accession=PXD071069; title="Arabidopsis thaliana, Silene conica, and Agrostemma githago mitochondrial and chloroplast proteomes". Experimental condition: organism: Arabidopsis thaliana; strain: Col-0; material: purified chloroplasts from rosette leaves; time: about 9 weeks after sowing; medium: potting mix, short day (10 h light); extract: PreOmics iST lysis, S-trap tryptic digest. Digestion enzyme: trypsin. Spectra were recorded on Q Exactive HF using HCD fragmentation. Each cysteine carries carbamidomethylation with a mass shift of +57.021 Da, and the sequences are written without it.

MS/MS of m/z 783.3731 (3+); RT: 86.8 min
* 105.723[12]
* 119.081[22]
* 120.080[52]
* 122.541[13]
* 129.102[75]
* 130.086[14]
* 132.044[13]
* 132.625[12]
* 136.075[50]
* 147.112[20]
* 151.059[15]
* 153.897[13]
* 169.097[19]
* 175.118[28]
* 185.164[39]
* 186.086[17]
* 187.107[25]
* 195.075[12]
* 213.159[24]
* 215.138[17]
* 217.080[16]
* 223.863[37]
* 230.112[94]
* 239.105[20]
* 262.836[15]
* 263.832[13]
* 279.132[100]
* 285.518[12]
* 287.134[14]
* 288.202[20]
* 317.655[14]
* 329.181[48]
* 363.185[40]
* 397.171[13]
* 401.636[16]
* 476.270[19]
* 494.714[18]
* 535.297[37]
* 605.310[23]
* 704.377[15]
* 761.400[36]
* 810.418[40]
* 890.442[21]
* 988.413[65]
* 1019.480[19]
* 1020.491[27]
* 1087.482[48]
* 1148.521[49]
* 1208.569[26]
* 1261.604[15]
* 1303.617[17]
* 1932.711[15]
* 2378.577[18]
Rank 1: VDVDDKSDNVIEEEGVELTDK (99%)
Modified residues: none
Calculated mass: 2347.0915 Da
Intensity explained: 34%
Observed mass: 2347.097 Da
Identified fragments: y1-H2O (129.10), b9 (988.41), y10 (1148.52), b10 (1087.48), y3 (363.19), y7 (761.40), a2 (187.11), y5 (605.31), y8 (890.44), y1 (147.11), y9 (1019.48), y4 (476.27), b9^2+ (494.71), y11 (1261.60), y6 (704.38), y1-NH3 (130.09)